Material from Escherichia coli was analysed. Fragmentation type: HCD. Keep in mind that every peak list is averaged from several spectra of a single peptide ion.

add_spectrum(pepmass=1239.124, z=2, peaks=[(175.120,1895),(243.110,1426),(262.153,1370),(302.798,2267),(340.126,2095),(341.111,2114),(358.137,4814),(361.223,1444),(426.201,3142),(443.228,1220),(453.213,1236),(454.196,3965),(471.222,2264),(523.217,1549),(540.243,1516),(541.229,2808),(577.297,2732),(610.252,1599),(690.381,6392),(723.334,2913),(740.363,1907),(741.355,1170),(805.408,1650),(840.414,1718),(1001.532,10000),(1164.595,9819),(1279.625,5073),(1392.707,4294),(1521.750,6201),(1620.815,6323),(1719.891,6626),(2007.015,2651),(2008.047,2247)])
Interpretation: QNDISSIVVELDYPVDISEVSR
Assignment confidence: 99%
Modified residues: none
Elemental formula: C107H173N27O40
Matched intensity: 85%
From protein: Zinc chaperone YjiA (yjiA, P24203)
Residues: 221-242
Protein's organism: Escherichia coli
Stretches of unproven order: Q1-N2, S5-I7, P14-V15, S18-E19
Annotation: 1001.532 = y9 | 1164.595 = y10 | 1719.891 = y15 | 690.381 = y6 | 1620.815 = y14 | 1521.750 = y13 | 1279.625 = y11 | 358.137 = b3 | 1392.707 = y12 | 454.196 = b4-NH3 | 541.229 = b5-NH3 | 577.297 = y5 | 471.222 = b4 | 341.111 = b3-NH3 | 340.126 = b3-H2O | 740.363 = b7-H2O | 175.120 = y1 | 840.414 = b8-NH3 | 805.408 = y7 | 540.243 = b5-H2O | 361.223 = y3 | 243.110 = b2 | 262.153 = y2 | 453.213 = b4-H2O | 443.228 = a4 | 741.355 = b7-H2O iso1